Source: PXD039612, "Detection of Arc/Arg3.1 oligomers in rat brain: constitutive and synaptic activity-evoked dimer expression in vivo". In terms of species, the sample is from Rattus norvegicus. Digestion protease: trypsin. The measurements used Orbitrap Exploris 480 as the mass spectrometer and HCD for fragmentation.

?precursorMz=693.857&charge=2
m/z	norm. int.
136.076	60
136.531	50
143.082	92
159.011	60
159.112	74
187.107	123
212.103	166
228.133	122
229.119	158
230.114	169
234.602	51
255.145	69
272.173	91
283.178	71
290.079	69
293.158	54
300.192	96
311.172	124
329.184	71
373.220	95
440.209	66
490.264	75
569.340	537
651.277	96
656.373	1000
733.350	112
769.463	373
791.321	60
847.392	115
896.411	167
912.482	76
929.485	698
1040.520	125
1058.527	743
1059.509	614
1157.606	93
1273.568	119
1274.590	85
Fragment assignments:
- b2, 143.082
- internal SV-28, 159.112
- internal SV, 187.107
- b3-18, 212.103
- internal VE, 229.119
- b3, 230.114
- y2-17, 255.145
- y2, 272.173
- internal EC[+57.0215], 290.079
- b4-18, 311.172
- b4, 329.184
- y3, 373.220
- b5-18, 440.209
- y5, 569.340
- y6, 656.373
- y7, 769.463
- y8, 929.485
- y9-18, 1040.520
- y9, 1058.527
- y10, 1157.606
Putative peptide: AASVEC[+57.0215]ISPVTPR (prob. 0.99)
Intensity explained: 70%; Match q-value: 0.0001; Protein match: SHC-transforming protein 3 (Shc3, O70143); Neutral mass: 1385.699 Da; Residues whose order the peaks leave open: P9-V10, P12-R13